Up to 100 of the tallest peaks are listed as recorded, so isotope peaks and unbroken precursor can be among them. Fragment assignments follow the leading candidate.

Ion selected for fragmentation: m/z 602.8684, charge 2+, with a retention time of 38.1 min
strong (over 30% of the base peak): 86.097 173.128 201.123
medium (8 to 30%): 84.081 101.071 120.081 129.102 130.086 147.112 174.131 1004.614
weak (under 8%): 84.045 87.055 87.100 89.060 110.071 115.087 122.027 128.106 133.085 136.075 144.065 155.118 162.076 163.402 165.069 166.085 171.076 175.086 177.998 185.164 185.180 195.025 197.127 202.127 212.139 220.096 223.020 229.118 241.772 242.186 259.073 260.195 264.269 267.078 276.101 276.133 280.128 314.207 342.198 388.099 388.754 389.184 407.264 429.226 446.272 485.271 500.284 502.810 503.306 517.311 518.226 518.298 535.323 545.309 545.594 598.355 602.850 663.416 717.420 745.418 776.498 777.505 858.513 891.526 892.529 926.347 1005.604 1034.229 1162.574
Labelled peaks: 173.128 = a2; 86.097 = Imm-L/I; 201.123 = b2; 129.102 = y1-H2O; 84.081 = Imm-K-NH3; 120.081 = Imm-F; 101.071 = Imm-Q; 147.112 = y1; 1004.614 = y8; 130.086 = y1-NH3; 174.131 = a2 M+1; 891.526 = y7; 535.323 = y4; 502.810 = y8 2+; 84.045 = Imm-Q-NH3; 517.311 = y4-H2O; 776.498 = y6; 388.754 = y6 2+; 663.416 = y5; 242.186 = y2-H2O; 1005.604 = y8 M+1; 407.264 = y3; 260.195 = y2; 518.298 = y4-NH3; 892.529 = y7 M+1; 229.118 = internal LD; 777.505 = y6 M+1; 276.133 = internal QF; 485.271 = internal DLKQ; 342.198 = internal LDL; 202.127 = b2 M+1; 87.100 = Imm-L/I M+1; 503.306 = y8 2+ M+1; 314.207 = b3; 446.272 = y7 2+
Peptide matches:
  TVLDLKQFLK (99%)
Modified residues: none
Calculated monoisotopic mass: 1203.7227 Da
Precursor mass error: -0.4 ppm
Matched intensity: 73%
Bonds covered: 8 of 9
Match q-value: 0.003
Taxon: Homo sapiens
Precursor neutral mass: 1203.722 Da
Stretches of unproven order: T1-V2

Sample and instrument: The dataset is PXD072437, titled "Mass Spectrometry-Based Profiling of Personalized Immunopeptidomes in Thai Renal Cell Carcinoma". Sample origin: Homo sapiens. The sample: material: kidney tumour tissue; clinical group: renal cell carcinoma; extract: HLA class I immunopeptides (W6/32 immunoprecipitation); fraction: 7. The samples were not digested with a protease. Tandem mass spectra were obtained on Q Exactive HF.